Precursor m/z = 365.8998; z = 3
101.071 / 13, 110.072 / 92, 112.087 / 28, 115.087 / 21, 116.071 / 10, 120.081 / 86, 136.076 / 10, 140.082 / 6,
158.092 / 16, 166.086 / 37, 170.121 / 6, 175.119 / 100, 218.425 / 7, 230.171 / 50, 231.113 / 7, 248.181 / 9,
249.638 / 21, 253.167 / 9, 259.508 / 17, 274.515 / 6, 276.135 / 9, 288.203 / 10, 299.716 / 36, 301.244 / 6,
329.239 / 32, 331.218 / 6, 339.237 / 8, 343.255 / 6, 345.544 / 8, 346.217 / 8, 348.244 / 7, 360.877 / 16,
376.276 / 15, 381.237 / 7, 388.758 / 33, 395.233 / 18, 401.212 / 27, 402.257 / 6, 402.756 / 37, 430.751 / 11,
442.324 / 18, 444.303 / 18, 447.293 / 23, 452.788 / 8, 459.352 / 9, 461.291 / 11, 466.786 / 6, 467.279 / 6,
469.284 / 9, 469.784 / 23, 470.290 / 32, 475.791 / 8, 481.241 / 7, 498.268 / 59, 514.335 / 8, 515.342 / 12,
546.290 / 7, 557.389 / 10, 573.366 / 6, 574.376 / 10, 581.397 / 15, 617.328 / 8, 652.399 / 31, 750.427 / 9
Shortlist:
  (+229.16)-VLRPPER (near certain)
Mods: a TMT 6/10/11-plex tag on the N-terminus
Chemical formula: C46[13C]4H87N14[15N]O12
Calculated mass: 1094.6763 Da
Error: +1.1 ppm
Share of listed intensity explained: 37%
Cleavages seen: 5 of 6
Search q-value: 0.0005
Neutral mass: 1094.678 Da
Order taken from the database: P5-E6
Annotation:
imm R-NH3: 112.09
y(1)-NH3: 158.09
y(1): 175.12
whole tag: 230.17
y(4)²⁺: 249.64
b(3)²⁺: 299.72
a(1): 301.24
b(1): 329.24
b(4)-H2O²⁺: 339.24
b(4)²⁺: 348.24
y(3): 401.21
b(2): 442.32
b(6)²⁺: 461.29
y(4)-NH3: 481.24
y(4): 498.27
b(3)-NH3: 581.40
y(6)-NH3: 750.43

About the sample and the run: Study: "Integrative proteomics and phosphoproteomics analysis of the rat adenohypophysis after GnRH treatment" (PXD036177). organism=Rattus norvegicus. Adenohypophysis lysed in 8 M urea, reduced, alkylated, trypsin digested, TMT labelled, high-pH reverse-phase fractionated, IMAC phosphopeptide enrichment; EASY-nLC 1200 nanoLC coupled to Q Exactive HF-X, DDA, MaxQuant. Sample details: material: adenohypophysis; multiplexed conditions: negative control and GnRH (gonadorelin) treated. Digestion enzyme: trypsin. Peptide fragmentation: HCD.